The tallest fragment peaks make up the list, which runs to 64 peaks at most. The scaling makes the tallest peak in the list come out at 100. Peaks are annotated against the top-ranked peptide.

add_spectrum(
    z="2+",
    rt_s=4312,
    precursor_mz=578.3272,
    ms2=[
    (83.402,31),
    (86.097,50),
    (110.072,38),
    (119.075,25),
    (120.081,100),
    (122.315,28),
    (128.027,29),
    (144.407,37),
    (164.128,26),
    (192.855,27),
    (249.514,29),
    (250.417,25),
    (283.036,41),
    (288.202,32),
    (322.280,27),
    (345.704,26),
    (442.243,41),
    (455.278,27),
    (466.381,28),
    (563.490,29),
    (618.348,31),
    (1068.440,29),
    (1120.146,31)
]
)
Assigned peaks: [(288.202, "y2 +LR"), (442.243, "b4"), (86.097, "L/I immonium")]
Candidate: GIDRDLPTLR
Probability correct: 0.60

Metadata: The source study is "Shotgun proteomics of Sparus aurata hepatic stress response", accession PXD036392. Organism of origin: Sparus aurata. Label-free shotgun proteomics of gilthead seabream liver to characterise the hepatic stress response. Three separate trials (overcrowding, repeated net handling with air exposure, and hypoxia) each compared a control group with a challenged group in triplicate tanks, with two fish sampled per tank. Experimental condition: material: liver; trial: net handling; time: 45 days. Protein digestion was performed with trypsin. Acquisition was done on Q Exactive.